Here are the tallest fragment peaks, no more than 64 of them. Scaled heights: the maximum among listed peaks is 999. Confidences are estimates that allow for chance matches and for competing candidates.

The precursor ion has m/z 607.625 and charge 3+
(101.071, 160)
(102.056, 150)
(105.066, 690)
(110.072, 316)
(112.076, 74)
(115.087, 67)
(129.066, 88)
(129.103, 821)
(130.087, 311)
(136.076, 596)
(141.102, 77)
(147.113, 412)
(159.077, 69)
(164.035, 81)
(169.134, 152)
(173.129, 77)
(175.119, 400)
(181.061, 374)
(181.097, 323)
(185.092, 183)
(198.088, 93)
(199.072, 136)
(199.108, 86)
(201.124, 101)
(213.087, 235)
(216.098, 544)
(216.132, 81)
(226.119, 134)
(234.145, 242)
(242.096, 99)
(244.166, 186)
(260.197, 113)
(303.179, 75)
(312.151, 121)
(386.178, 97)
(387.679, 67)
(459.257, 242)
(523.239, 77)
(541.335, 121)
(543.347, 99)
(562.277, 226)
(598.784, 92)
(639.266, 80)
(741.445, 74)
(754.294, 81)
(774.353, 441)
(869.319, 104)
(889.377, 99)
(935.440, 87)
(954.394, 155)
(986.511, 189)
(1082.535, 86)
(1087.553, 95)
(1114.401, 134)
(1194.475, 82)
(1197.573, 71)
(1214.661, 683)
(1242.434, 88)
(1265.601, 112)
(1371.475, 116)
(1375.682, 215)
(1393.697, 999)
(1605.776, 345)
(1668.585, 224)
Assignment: SQPDPVDTPTSSKPQSK and a sodium ion in place of a proton (+21.982 Da), position not fixed by the fragments
ID confidence: 40%
Not ruled out: something unlisted - 60%
Matched peaks: 101.071 -> immonium Q, 129.103 -> y1-H2O, 130.087 -> y1-NH3, 147.113 -> y1, 198.088 -> b2-H2O, 199.072 -> b2-NH3, 216.098 -> b2, 216.132 -> y2-H2O, 234.145 -> y2, 459.257 -> y4, 1197.573 -> y11, 1375.682 -> y13-H2O, 1393.697 -> y13, 1605.776 -> y15

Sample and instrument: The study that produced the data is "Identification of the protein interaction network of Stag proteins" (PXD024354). Derived from Homo sapiens. Sample conditions: strain: HCT116 RAD21-mAID-mClover OsTIR1; material: chromatin-bound protein immunoprecipitate. The digestion used trypsin. Run on Q Exactive. Fragment m/z values are singly charged equivalents where a charge could be assigned, and as recorded otherwise.